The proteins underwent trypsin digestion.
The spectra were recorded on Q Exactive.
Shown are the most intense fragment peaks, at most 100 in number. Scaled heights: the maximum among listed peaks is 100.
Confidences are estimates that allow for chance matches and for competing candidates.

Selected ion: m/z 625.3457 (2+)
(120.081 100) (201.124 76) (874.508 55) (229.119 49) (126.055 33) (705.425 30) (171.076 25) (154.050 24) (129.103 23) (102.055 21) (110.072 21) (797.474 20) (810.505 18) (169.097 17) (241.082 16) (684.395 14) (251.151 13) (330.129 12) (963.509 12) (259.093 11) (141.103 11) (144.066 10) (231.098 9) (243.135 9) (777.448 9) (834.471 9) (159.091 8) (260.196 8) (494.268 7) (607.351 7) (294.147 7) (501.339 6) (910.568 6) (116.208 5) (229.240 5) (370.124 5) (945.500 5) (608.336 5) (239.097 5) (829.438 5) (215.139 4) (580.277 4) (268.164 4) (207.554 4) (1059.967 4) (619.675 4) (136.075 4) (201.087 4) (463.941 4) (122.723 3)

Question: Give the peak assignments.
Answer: y2 at 294.147 | y4 at 494.268 | y5 at 607.351 | y7 at 777.448 | y8 at 874.508 | b2 at 229.119 | y1-H2O at 129.103 | y8-CH4SO at 810.505 | a2 at 201.124 | int. PA-CO at 141.103 | int. PA at 169.097 | int. PAV at 268.164 | imm. F at 120.081

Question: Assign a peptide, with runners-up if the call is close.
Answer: DIFPAVLSLM[Oxidation]K
Confidence: 99%

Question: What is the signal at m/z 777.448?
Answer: The signal at m/z 777.448 is annotated y7: the last 7 residues (AVLSLMK), charge 1+.

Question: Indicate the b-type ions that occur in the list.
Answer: b2.

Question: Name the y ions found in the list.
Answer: y2, y4, y5, y7 and y8.